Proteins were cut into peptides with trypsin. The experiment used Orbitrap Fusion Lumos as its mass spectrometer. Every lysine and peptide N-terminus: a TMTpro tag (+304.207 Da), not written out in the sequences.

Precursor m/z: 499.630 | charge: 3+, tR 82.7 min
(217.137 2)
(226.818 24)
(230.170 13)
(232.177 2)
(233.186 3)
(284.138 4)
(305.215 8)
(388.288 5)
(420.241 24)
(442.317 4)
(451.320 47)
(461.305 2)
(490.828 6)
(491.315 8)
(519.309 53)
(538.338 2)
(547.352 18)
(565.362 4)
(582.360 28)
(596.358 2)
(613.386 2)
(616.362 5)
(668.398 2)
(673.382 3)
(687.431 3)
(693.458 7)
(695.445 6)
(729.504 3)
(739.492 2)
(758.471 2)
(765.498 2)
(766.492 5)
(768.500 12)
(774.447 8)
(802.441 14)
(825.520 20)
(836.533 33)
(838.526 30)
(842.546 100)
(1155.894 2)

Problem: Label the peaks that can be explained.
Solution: whole tag = 305.215, b1 = 420.241, y1 = 451.320, a2 = 491.315, b2 = 519.309, y2 = 582.360, b3 = 616.362, y3 = 695.445, a4 = 774.447, b4 = 802.441

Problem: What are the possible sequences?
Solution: {"DVPWLMK": "99%"}